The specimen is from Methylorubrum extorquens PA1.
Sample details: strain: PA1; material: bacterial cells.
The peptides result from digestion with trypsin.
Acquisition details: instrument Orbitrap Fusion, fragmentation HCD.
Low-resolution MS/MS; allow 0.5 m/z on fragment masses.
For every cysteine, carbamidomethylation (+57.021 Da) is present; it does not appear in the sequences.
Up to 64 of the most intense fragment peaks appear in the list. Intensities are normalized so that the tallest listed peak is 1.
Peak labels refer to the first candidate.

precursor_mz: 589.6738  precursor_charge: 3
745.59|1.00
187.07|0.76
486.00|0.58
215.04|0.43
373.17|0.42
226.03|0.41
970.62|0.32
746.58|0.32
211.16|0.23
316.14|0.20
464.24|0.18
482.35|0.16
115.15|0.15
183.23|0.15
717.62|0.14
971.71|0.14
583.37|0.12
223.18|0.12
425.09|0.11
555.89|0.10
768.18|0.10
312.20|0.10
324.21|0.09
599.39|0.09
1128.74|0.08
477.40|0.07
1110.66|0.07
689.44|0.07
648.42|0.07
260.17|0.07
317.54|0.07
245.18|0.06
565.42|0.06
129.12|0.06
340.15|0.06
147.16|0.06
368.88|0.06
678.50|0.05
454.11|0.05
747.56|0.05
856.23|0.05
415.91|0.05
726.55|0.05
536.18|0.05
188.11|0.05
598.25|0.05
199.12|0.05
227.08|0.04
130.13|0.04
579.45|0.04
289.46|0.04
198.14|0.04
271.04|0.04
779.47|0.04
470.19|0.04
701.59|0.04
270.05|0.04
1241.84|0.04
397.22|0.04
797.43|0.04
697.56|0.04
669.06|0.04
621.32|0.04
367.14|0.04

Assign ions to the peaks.
129.12 is y1-H2O, 147.16 is y1, 187.07 is a2, 215.04 is b2, 260.17 is y2, 316.14 is b3, 373.17 is y3, 486.00 is y8(2+), 555.89 is y10-H2O(2+), 648.42 is y5, 717.62 is y13-H2O(2+), 726.55 is y13(2+), 745.59 is y6, 746.58 is y6 M+1, 768.18 is y14-H2O(2+), 779.47 is b8-H2O, 797.43 is b8, 970.62 is y8, 971.71 is y8 M+1, 1110.66 is y10-H2O, 1128.74 is y10, 1241.84 is y11

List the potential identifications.
DVTPLLGTPQPFQILK (confidence 99%)

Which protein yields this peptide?
30S ribosomal protein S1 (rpsA, A0A1S1P200), residues 153 to 168.

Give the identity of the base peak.
The annotation at m/z 745.59 is y6, which stands for the last 6 residues (PFQILK), charge 1+.

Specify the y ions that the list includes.
y1, y2, y3, y5, y6, y8, y10, y11 and y13.

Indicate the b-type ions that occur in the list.
b2, b3 and b8.